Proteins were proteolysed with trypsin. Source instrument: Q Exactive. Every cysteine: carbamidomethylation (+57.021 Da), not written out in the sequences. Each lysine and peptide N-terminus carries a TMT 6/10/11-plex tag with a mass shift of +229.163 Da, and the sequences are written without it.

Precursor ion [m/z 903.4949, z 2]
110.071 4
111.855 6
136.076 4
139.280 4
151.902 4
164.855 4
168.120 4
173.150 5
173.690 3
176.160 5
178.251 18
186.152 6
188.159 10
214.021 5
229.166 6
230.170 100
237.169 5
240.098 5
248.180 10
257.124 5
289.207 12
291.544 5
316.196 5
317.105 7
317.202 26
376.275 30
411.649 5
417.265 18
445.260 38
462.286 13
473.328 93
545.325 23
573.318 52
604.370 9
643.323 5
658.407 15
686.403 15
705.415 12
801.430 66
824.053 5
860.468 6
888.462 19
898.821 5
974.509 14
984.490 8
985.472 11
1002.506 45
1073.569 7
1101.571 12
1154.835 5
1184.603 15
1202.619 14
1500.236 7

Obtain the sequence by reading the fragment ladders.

Since the precursor at m/z 903.4949 has charge 2+, its neutral mass is 1804.975 Da.

We read the y series from the C-terminus, starting from water plus a proton (19.018):
y1 376.275: +357.257 = K(+229.16)
y2 473.328: +97.053 = P
y3 604.370: +131.042 = M
y4 705.415: +101.045 = T
The whole peptide (MH+) lies 1100.57 above the last y ion, matching a stretch that the mass alone does not identify

b ladder from the N-terminus, baseline proton = 1.007:
b1 317.202: +316.195 = S with the terminal +229.16
b2 445.260: +128.058 = Q
b3 573.318: +128.058 = Q
b4 686.403: +113.085 = L/I
b5 801.430: +115.027 = D
b6 888.462: +87.032 = S
b7 1002.506: +114.044 = N
b8 1101.571: +99.065 = V
b9 1202.619: +101.048 = T
What is left from the last b ion to MH+ less water: 585.35 = a stretch that the mass alone does not identify

Result: SQQLDSNVTMPK, 1804.976 Da (calculated). The ladders do not distinguish L from I.

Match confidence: very strong
Explained peaks:
m/z 230.170: whole tag
m/z 473.328: y2
m/z 801.430: b5
m/z 573.318: b3
m/z 1002.506: b7
m/z 445.260: b2
m/z 376.275: y1
m/z 317.202: b1
m/z 545.325: a3
m/z 888.462: b6
m/z 417.265: a2
m/z 658.407: a4
m/z 1184.603: b9-H2O
m/z 686.403: b4
m/z 1202.619: b9
m/z 974.509: a7
m/z 705.415: y4
m/z 1101.571: b8
m/z 289.207: a1
m/z 985.472: b7-NH3
m/z 604.370: y3
m/z 984.490: b7-H2O
m/z 860.468: a6
m/z 257.124: int. QQ